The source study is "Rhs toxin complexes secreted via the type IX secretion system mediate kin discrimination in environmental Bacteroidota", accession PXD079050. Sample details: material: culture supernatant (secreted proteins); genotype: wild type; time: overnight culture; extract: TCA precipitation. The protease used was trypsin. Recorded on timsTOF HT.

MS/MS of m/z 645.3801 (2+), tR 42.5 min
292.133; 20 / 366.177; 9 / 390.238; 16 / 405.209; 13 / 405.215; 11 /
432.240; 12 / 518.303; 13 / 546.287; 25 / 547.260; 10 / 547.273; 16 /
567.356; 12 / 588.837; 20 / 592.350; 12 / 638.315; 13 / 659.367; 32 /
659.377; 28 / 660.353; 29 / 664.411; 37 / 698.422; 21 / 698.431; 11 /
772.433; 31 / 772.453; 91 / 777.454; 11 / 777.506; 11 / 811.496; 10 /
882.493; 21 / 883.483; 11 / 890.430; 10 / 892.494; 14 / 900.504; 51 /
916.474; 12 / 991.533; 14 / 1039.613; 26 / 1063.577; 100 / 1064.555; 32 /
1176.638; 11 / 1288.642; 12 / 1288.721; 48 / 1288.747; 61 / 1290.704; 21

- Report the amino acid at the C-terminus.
  Lysine [K].

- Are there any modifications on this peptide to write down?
  No, nothing to report.

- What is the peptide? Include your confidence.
  - ILYQLINGEVK 99%

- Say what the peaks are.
  390.238 -> b3; 405.215 -> LYQ internal; 432.240 -> y4; 518.303 -> b4; 546.287 -> y5; 588.837 -> y10++; 659.377 -> y6; 772.453 -> y7; 882.493 -> y8-H2O; 883.483 -> y8-NH3; 900.504 -> y8; 1063.577 -> y9

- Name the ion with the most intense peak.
  That's y9 at m/z 1063.577, in other words the last 9 residues (YQLINGEVK), charge 1+.

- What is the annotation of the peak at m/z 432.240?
  Assignment for m/z 432.240: y4, i.e. the last 4 residues (GEVK), charge 1+.

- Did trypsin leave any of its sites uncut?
  Missed sites: 0.